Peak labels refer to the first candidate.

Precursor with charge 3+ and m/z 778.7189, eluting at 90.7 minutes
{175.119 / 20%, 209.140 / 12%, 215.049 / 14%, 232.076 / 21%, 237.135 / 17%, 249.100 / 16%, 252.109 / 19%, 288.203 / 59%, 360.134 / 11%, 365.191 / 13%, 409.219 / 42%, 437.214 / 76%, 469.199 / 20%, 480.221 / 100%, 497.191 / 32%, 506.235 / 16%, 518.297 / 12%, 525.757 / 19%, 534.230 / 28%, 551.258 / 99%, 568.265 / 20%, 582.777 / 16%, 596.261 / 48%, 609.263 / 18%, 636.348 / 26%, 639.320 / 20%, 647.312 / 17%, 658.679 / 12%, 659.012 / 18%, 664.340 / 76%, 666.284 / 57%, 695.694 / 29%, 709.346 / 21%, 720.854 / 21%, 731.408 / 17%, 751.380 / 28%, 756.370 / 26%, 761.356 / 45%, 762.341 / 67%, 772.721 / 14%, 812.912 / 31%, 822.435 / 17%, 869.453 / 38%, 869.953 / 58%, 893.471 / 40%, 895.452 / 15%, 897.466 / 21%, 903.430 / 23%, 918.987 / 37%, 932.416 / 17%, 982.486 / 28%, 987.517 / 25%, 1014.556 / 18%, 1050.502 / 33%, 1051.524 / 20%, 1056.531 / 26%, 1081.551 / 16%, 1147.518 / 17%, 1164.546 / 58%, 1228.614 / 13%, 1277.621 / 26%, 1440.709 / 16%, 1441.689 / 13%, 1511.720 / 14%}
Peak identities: y1+ +R (175.119) | y2+ +L (288.203) | y4+ +TE (518.297) | y11+ (1441.689) | y14++ +ILA (869.953) | y16+++ +HV (659.012) | b2+ +AC[Carbamidomethyl] (232.076) | b3+ +Q (360.134) | b4+ +H (497.191) | b4++ (249.100) | b5+ +V (596.261) | b6+ +I (709.346) | b7+ +L (822.435) | b8+ +A (893.471) | b9+ +Y (1056.531) | y7-H2O+ (903.430) | y8-H2O+ (1050.502) | y8-H2O++ (525.757) | y9-H2O+ (1147.518) | b13-NH3+ (1511.720) | a4+ (469.199) | a5+ (568.265) | precursor-H2O+++ (772.721) | internal QHV (365.191)
ID: AC[Carbamidomethyl]QHVILAYLN[Ammonia-loss]FDKC[Carbamidomethyl]TELR [0.70]

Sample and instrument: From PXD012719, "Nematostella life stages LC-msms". The biological source of the sample is Nematostella vectensis. Protease: trypsin. The instrument in this experiment was Q Exactive; ions were fragmented by HCD.